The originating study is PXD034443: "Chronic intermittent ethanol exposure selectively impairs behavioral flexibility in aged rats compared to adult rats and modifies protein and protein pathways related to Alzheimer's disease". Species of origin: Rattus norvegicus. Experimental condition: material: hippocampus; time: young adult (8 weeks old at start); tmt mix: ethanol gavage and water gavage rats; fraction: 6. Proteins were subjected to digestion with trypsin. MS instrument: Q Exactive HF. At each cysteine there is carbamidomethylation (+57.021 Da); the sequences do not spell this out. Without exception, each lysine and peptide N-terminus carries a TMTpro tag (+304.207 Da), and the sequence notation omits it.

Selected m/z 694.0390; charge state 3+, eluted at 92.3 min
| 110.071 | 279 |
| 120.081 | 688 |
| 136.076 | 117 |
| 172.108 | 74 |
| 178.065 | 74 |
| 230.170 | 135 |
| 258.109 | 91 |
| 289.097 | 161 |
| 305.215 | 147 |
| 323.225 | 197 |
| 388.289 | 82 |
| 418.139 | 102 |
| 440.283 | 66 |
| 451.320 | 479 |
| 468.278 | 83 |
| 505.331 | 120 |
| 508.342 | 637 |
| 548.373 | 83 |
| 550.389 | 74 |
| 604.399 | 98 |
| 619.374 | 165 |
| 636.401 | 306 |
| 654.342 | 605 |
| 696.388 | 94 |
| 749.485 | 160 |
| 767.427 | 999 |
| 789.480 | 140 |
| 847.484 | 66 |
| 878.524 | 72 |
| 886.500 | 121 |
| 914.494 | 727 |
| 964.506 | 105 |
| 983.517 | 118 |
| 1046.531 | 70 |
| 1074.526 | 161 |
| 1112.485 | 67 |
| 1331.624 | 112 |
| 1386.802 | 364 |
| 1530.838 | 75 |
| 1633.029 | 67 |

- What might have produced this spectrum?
  YADLFCQELQGK
Confidence: 0.99

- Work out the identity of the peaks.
  Imm-F 120.08, Imm-Y 136.08, QE internal 258.11, CQ internal 289.10, tag ion 305.22, CQE internal 418.14, a1+ 440.28, y1+ 451.32, b1+ 468.28, y2+ 508.34, y3-NH3+ 619.37, y3+ 636.40, b3+ 654.34, y4+ 749.49, b4+ 767.43, y5+ 878.52, a5+ 886.50, b5+ 914.49, a6+ 1046.53, b6+ 1074.53, b8+ 1331.62